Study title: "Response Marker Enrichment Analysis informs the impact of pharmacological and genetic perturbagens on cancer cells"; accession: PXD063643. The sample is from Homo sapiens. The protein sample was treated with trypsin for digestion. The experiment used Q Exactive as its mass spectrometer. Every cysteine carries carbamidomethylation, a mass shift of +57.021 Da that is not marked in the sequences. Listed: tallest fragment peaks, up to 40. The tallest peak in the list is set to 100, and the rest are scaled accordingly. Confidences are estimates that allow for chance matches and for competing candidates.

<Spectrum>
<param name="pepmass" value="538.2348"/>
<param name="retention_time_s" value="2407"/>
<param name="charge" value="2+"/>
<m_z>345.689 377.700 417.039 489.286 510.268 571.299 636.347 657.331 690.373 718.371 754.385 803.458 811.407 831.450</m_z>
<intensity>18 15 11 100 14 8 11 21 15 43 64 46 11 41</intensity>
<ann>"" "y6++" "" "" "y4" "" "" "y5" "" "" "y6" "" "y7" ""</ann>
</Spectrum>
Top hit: S[Phospho]PGPFFSTR
Certainty: 99%
Chemical formula: C46H67N12O16P
Monoisotopic mass: 1074.4536 Da
Precursor mass error: +1.4 ppm
Matched intensity: 30%
Cleavages seen: 4 of 8
Source protein: Regulator of telomere elongation helicase 1 (RTEL1, Q9NZ71)
Protein positions: 779-787
Precursor neutral mass: 1074.455 Da
Order taken from the database: S1-P2, F6-R9